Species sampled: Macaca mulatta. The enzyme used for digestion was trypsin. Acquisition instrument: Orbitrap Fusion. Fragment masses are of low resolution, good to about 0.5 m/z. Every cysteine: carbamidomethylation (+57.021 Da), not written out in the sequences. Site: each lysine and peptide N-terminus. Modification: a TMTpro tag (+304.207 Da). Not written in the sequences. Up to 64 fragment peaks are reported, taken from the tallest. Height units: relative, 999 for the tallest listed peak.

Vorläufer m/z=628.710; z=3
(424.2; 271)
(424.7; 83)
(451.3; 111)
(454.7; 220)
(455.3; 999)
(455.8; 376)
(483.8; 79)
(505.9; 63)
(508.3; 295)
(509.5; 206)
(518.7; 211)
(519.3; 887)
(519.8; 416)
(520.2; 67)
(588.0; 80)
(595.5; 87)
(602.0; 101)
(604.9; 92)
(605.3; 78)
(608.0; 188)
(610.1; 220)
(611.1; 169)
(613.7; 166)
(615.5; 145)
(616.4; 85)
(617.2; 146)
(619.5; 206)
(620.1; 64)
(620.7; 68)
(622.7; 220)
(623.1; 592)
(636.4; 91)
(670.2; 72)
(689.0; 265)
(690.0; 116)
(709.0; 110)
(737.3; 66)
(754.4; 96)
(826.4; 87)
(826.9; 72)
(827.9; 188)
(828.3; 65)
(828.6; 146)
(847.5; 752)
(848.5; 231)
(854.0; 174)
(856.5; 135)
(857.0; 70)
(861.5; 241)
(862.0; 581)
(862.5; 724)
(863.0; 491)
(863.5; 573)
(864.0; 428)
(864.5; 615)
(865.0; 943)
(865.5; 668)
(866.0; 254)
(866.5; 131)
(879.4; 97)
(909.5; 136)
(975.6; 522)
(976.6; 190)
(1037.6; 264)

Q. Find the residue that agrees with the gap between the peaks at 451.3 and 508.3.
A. gap=57.0; residue=glycine (G); residue mass=57.0

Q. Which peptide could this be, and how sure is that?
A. KGDGAPNQGK, 99%

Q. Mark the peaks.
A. {"y5^2": 424.2, "y1": 451.3, "b3^2": 455.3, "b4^2": 483.8, "y2": 508.3, "b5^2": 519.3, "precursor-H2O^3": 623.1, "y3": 636.4, "b8^2": 689.0, "b1": 737.3, "y5": 847.5, "y5+i": 848.5, "b3": 909.5, "y7": 975.6, "y7+i": 976.6, "b5": 1037.6}